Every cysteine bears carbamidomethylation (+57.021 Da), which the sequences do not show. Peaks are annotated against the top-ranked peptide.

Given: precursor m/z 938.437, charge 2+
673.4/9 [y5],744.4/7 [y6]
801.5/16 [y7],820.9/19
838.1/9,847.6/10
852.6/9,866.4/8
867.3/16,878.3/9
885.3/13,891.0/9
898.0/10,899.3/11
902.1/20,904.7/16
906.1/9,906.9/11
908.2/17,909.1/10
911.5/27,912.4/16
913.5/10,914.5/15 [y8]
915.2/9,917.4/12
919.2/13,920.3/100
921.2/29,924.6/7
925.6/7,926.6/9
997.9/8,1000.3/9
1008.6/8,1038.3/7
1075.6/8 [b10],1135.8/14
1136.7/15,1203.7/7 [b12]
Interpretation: DSTAAWAQMLGAFYTSR
Confidence in the match: fairly confident
Mods: none
Calculated monoisotopic mass: 1874.8621 Da
Cleavages seen: 4 of 16
Protein's organism: Chlamydomonas reinhardtii
Order not fixed by the main ion series: D1-M9, F13-R17

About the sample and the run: Material from Chlamydomonas reinhardtii was analysed. Sample conditions: run type: fraction series; strain: UTEX 2337 (cell wall-less); material: whole cells; extract: nuclear extract (CelLytic PN kit); method: size exclusion fractionation (BioSep-SEC-s4000), Orbitrap Fusion; fraction: 34. Digested with trypsin. Fragments were measured at unit resolution, so match them within 0.5 m/z.